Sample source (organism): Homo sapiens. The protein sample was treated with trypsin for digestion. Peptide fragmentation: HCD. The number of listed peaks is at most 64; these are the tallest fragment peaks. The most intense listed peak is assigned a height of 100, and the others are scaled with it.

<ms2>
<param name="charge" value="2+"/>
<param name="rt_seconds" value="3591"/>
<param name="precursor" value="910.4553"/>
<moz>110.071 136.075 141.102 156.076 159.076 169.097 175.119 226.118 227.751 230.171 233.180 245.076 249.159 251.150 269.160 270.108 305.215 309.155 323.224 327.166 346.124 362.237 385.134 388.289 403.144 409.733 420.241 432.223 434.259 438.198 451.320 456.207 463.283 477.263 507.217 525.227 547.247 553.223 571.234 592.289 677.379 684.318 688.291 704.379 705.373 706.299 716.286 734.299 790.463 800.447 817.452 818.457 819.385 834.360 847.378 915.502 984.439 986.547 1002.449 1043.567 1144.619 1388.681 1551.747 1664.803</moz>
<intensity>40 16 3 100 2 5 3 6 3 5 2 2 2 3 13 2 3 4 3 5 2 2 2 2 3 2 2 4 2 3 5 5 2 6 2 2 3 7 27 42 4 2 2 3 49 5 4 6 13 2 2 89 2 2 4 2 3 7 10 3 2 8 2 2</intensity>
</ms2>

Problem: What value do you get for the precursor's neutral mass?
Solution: 1818.896 Da. Working: subtract the proton mass 1.00728 from the m/z, then multiply by 2.

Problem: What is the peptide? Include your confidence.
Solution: [TMTpro]-GDDLLPAGTEDYIH (0.99)

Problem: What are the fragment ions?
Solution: imm. H 110.07; imm. Y 136.08; PA-CO internal 141.10; y(1) 156.08; GT internal 159.08; PA internal 169.10; PAG internal 226.12; ED internal 245.08; y(2)-H2O 251.15; y(2) 269.16; cleaved tag 305.22; PAGT internal 327.17; TED internal 346.12; b(1) 362.24; GTED internal 403.14; y(3) 432.22; PAGTE internal 456.21; b(2) 477.26; y(4) 547.25; PAGTED internal 571.23; b(3) 592.29; a(4) 677.38; b(4) 705.37; a(5) 790.46; b(5)-H2O 800.45; b(5) 818.46; y(7) 834.36; b(6) 915.50; y(9)-H2O 984.44; b(7) 986.55; y(9) 1002.45; b(8) 1043.57; b(9) 1144.62; b(11) 1388.68; b(12) 1551.75

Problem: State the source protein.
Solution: Eukaryotic translation initiation factor 1b (EIF1B, O60739), residues 19 to 32 (shared; other genes: 1).